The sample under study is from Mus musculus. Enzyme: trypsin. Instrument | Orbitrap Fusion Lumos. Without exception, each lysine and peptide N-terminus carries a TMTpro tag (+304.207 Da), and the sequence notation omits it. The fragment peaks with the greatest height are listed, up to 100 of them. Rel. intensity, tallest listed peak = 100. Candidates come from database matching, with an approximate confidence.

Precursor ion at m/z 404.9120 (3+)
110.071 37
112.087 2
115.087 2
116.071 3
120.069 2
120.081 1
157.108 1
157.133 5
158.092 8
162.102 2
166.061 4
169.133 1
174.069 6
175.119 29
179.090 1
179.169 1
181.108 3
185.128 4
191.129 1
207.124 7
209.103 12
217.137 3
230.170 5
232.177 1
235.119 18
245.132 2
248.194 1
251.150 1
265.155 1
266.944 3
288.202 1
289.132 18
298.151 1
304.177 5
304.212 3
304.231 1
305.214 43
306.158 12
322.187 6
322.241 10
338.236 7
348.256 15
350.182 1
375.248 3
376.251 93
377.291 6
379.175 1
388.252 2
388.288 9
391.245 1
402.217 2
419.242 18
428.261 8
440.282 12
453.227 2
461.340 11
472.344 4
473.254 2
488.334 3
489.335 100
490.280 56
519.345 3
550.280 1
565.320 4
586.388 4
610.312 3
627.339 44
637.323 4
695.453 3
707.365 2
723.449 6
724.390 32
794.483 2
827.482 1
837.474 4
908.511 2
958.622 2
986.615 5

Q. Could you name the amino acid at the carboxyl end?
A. R (arginine).

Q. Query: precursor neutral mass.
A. From (m/z − 1.00728) × 3 we get 1211.714 Da.

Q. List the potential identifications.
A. ALPHAIMR [almost certain]

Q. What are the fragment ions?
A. b2 = 489.335, b1 = 376.251, y4 = 490.280, y5 = 627.339, cleaved tag = 305.214, immonium H = 110.071, y6 = 724.390, y1 = 175.119, y3 = 419.242, internal PH = 235.119, y2-NH3 = 289.132, a1 = 348.256, internal HA = 209.103, y2 = 306.158, a2 = 461.340, y1-NH3 = 158.092, internal PH-CO = 207.124, internal HAI = 322.187, b4 = 723.449, internal AI-CO = 157.133, internal AI = 185.128, y7 = 837.474, b3 = 586.388, a4 = 695.453, y5-NH3 = 610.312, internal IM-CO = 217.137, internal HA-CO = 181.108, y4-NH3 = 473.254, y3-NH3 = 402.217, y6-NH3 = 707.365, immonium R-NH3 = 112.087, b5 = 794.483, internal HAIM = 453.227, internal IM = 245.132, internal PHAIM = 550.280, y1-H2O = 157.108

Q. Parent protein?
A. Actin, alpha skeletal muscle (Acta1, P68134), residues 172 to 179; number of other genes with the same peptide: 4.

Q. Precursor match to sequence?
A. By calculation the m/z is 404.9117, which means an error of +0.7 ppm.

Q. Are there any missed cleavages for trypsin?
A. There are none.